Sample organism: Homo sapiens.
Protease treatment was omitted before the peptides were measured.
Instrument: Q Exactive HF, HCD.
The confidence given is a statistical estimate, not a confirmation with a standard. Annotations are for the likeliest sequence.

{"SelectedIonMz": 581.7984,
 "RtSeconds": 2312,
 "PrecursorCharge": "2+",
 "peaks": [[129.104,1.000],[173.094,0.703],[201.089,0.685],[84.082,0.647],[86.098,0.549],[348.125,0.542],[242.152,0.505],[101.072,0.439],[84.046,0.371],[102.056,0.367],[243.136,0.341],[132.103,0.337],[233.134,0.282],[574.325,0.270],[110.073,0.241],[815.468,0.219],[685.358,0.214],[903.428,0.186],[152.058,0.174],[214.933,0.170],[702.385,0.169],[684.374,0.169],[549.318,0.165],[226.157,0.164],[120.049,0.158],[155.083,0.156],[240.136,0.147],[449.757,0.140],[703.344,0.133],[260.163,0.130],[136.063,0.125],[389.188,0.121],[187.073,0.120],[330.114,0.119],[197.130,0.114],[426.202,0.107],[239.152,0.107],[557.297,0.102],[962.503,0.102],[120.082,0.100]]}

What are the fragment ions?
{"y1": 132.103, "y2": 260.163, "y5": 574.325, "y6": 702.385, "y7": 815.468, "y8": 962.503, "b2": 201.089, "b3": 348.125, "b8": 903.428, "y2-H2O": 242.152, "y2-NH3": 243.136, "y5-NH3": 557.297, "y6-H2O": 684.374, "y6-NH3": 685.358, "b3-H2O": 330.114, "a2": 173.094, "internal GE": 187.073, "internal M[+15.9949]IQ": 389.188, "imm E-H2O": 84.046, "imm K-NH3": 84.082, "imm L/I": 86.098, "imm Q": 101.072, "imm E": 102.056}

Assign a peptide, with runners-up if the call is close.
AEM[+15.9949]IQKGEQL (prob. 99%)

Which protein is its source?
Sphingomyelin phosphodiesterase 4 (SMPD4, Q9NXE4), residues 518 to 527.

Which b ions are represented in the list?
b2, b3 and b8.

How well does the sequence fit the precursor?
Since the calculated m/z is 581.7923, the error works out to +10.5 ppm.